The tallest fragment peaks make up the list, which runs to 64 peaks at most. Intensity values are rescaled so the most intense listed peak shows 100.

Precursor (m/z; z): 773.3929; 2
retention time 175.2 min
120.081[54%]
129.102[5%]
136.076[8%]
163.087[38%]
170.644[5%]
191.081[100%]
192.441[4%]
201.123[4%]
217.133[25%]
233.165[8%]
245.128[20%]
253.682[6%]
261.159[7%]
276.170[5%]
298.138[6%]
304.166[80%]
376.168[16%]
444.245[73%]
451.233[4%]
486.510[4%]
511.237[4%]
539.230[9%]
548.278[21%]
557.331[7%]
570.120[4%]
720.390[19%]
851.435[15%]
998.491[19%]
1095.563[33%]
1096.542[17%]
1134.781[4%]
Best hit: (+43.01)-FIFPFMYLPAEK
Reliability: 90%
Chemical formula: C78H108N14O17S; Precursor error: -1.6 ppm; Bond coverage: 8 of 11; Taxon: Nematostella vectensis; Precursor neutral mass: 1544.771 Da
Peak labels:
120.081[54%] (immonium F)
129.102[5%] (y1-H2O)
136.076[8%] (immonium Y)
163.087[38%] (a1)
170.644[5%] (unassigned)
191.081[100%] (b1)
192.441[4%] (unassigned)
201.123[4%] (unassigned)
217.133[25%] (internal FP-CO)
233.165[8%] (internal IF-CO)
245.128[20%] (internal FP)
253.682[6%] (unassigned)
261.159[7%] (internal IF)
276.170[5%] (a2)
298.138[6%] (internal PAE)
304.166[80%] (b2)
376.168[16%] (internal PFM)
444.245[73%] (y4)
451.233[4%] (b3)
486.510[4%] (unassigned)
511.237[4%] (unassigned)
539.230[9%] (internal PFMY)
548.278[21%] (b4)
557.331[7%] (y5)
570.120[4%] (unassigned)
720.390[19%] (y6)
851.435[15%] (y7)
998.491[19%] (y8)
1095.563[33%] (y9)
1096.542[17%] (unassigned)
1134.781[4%] (unassigned)

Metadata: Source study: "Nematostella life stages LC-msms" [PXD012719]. The analysed material came from Nematostella vectensis. Digestion protease: trypsin. The fragmentation method was HCD, and the measurements were made on Q Exactive.